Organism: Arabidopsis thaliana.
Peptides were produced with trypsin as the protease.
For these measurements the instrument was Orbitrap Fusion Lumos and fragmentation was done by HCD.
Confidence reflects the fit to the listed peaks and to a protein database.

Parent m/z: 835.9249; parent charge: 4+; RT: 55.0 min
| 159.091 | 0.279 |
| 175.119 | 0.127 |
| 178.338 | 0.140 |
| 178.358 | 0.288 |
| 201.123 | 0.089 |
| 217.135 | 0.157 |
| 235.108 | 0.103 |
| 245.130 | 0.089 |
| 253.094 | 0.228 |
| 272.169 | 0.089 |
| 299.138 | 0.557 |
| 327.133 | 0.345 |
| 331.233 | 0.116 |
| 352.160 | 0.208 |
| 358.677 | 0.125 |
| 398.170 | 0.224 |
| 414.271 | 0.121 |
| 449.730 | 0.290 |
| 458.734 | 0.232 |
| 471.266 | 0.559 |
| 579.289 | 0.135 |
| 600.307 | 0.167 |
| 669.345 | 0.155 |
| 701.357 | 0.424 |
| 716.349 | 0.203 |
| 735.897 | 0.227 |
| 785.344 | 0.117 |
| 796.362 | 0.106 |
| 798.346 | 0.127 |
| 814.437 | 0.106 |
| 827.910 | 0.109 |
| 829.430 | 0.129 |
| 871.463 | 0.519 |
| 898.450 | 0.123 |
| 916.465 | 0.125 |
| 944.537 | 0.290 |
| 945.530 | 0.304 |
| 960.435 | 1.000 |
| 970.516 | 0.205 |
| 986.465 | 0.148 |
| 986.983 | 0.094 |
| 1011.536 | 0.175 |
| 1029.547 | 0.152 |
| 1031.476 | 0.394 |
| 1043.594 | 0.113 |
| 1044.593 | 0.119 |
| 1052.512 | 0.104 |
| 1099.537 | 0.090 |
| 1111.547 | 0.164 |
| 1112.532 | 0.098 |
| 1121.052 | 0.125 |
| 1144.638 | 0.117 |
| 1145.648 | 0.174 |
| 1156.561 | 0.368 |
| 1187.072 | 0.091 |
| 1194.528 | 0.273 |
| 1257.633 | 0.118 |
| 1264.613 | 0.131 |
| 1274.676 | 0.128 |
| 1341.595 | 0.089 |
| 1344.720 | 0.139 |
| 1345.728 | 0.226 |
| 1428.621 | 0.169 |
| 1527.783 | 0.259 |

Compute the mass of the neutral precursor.
3339.670 Da, where the mass equals 4 times (m/z − 1.00728).

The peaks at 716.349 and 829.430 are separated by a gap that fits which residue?
Between the peaks lies a gap of 113.081, matching leucine or isoleucine (L/I), for which the residue mass is 113.084.

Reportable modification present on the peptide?
Yes. To be listed: carbamidomethylation on C13.

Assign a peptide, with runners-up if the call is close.
1. DHVLNHLSIPAAC[Carbamidomethyl]FTHPEISMVGLTEPQAR (good, 90%)

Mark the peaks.
* 175.12 = y_1
* 471.27 = y_4
* 600.31 = y_5
* 701.36 = y_6
* 814.44 = y_7
* 871.46 = y_8
* 1527.78 = y_14
* 1156.56 = y_21²⁺
* 253.09 = b_2
* 352.16 = b_3
* 579.29 = b_5
* 716.35 = b_6
* 358.68 = b_6²⁺
* 829.43 = b_7
* 916.47 = b_8
* 458.73 = b_8²⁺
* 1029.55 = b_9
* 898.45 = b_8-H2O
* 449.73 = b_8-H2O²⁺
* 1011.54 = b_9-H2O
* 1111.55 = b_20-H2O²⁺
Likely interfering peptide: MLSFYAPGWC[Carbamidomethyl]GEVR (2+), giving b_2 245.13, y_8 960.44, y_9 1031.48, y_10 1194.53, y_11 1341.60